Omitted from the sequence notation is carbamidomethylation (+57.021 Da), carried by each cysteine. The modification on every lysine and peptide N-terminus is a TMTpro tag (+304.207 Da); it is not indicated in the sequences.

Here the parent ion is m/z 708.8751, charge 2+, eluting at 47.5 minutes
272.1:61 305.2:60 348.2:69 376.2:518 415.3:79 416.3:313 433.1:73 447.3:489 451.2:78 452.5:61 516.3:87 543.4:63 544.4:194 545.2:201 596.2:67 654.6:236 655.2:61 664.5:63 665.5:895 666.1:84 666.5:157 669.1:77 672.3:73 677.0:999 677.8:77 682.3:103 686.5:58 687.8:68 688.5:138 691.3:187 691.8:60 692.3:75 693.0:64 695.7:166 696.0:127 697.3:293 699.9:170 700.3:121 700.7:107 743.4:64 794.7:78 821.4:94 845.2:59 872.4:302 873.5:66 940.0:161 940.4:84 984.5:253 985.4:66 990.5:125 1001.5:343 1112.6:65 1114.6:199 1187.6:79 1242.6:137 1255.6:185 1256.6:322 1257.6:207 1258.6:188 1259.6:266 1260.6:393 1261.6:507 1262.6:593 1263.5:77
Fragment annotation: y3 +IQR at 416.3 | y4 +E at 545.2 | y6 +FE at 821.4 | y7 +Y at 984.5 | b2 +QY at 596.2 | b3 +F at 743.4 | b4 +E at 872.4 | b5 +E at 1001.5 | b6 +I at 1114.6 | b7 +Q at 1242.6 | parent-H2O^2 at 699.9 | b4 M+1 at 873.5 | y7 M+1 at 985.4
Best hit: QYFEEIQR (90%)
Elemental formula: C58[13C]7H98N14[15N]2O19
Matched intensity: 19%
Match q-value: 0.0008
Taxon: Homo sapiens

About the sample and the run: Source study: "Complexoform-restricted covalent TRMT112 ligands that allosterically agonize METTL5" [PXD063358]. Sample from Homo sapiens. The peptides come from proteins digested with trypsin. Method used for fragmentation: CID. Fragments were measured at unit resolution, so match them within 0.5 m/z.